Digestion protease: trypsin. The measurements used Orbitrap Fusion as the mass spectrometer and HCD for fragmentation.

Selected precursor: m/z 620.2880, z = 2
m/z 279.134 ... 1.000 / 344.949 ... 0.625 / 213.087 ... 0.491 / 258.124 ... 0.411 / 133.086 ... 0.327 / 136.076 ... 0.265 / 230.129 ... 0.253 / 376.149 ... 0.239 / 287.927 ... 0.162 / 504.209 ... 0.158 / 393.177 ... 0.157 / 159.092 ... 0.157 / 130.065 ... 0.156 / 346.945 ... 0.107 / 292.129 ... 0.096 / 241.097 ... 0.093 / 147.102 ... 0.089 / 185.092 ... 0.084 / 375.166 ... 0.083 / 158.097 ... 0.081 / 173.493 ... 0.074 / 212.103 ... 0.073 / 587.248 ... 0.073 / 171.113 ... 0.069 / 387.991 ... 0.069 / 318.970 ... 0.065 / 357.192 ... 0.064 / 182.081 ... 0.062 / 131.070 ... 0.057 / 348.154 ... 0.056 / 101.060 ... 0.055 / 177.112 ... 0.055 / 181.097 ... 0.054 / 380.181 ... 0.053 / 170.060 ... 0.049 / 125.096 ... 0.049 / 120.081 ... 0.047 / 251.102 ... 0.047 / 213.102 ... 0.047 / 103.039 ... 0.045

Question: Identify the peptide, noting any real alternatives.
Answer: WAVPDYQTPY (99%)

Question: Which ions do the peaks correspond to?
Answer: {"immonium Y": 136.076, "immonium W": 159.092, "y1": 182.081, "a2": 230.129, "b2": 258.124, "y2": 279.134, "b3": 357.192, "internal-YQT-H2O": 375.166, "internal-PDY": 376.149, "y3": 380.181, "internal-YQT": 393.177, "internal-PDYQ": 504.209}

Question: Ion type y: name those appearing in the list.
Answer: y1, y2 and y3.

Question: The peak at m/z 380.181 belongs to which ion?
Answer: m/z 380.181 = y3; the last 3 residues (TPY), charge 1+.

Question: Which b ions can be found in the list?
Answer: b2 and b3.